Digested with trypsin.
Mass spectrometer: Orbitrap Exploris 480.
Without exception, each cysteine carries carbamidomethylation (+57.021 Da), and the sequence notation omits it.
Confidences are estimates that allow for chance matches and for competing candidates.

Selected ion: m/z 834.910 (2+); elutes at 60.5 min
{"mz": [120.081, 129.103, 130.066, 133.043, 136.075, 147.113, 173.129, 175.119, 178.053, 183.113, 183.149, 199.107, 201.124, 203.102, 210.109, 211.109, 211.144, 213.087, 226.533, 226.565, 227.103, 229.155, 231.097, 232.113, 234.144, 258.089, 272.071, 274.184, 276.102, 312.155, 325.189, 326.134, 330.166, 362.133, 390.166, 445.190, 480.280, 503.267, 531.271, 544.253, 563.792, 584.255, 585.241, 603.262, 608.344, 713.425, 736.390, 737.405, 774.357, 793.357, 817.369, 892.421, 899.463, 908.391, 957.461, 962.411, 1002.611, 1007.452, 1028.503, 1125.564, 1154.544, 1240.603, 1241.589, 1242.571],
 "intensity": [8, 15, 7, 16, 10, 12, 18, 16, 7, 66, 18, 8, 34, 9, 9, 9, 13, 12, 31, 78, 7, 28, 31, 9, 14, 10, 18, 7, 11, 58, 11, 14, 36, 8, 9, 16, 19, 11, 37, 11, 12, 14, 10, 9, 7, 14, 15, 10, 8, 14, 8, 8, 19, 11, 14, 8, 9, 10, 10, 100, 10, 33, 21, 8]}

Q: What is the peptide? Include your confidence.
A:
1. VTEVDPEYGAQFVSK	99%

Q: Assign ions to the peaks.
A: y1 at 147.113; y2 at 234.144; y4 at 480.280; y5 at 608.344; y7 at 736.390; y8 at 899.463; y9 at 1028.503; y10 at 1125.564; y11 at 1240.603; b2 at 201.124; b3 at 330.166; b5 at 544.253; y1-H2O at 129.103; b2-H2O at 183.113; b3-H2O at 312.155; a2 at 173.129; int. PE-CO at 199.107; int. TE-CO at 203.102; int. DP at 213.087; int. PE at 227.103; int. TE at 231.097; int. PEY at 390.166; int. TEVD at 445.190; imm F at 120.081; imm Y at 136.075

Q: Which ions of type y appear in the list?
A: y1, y2, y4, y5, y7, y8, y9, y10 and y11.

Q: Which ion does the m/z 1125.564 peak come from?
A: The signal at m/z 1125.564 corresponds to y10, namely the last 10 residues (PEYGAQFVSK), charge 1+.

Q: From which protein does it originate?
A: Intracellular sulfur oxidation protein (CBS1_01895, A0ABX5QQL2), residues 88 to 102.